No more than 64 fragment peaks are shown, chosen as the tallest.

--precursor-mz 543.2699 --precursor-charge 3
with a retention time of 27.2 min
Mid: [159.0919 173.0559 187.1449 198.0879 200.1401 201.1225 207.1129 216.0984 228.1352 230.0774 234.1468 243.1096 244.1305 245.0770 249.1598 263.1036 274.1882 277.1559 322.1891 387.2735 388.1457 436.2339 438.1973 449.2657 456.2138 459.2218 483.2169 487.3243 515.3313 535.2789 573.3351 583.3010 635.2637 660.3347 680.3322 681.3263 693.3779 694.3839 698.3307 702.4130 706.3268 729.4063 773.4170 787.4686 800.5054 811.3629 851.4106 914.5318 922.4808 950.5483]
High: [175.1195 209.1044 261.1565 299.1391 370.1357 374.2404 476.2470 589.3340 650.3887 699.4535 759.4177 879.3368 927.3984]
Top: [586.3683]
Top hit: KEDFDEDVYIINK, 90%
PTMs: none | Backbone bonds with an ion: 6 of 12 | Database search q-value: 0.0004
Ions assigned:
244.1305,y_2-NH3
261.1565,y_2
374.2404,y_3
487.3243,y_4
635.2637,b_5
650.3887,y_5
879.3368,b_7

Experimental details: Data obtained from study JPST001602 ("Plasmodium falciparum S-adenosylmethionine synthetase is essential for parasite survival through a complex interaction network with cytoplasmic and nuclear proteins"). The sample: organism: Plasmodium falciparum; strain: NF54; extract: streptavidin pull-down of biotinylated proteins; method: nanoLC-MS/MS Orbitrap Exploris 480 DDA positive mode. Proteolytic enzyme: trypsin. Peptides were fragmented with HCD.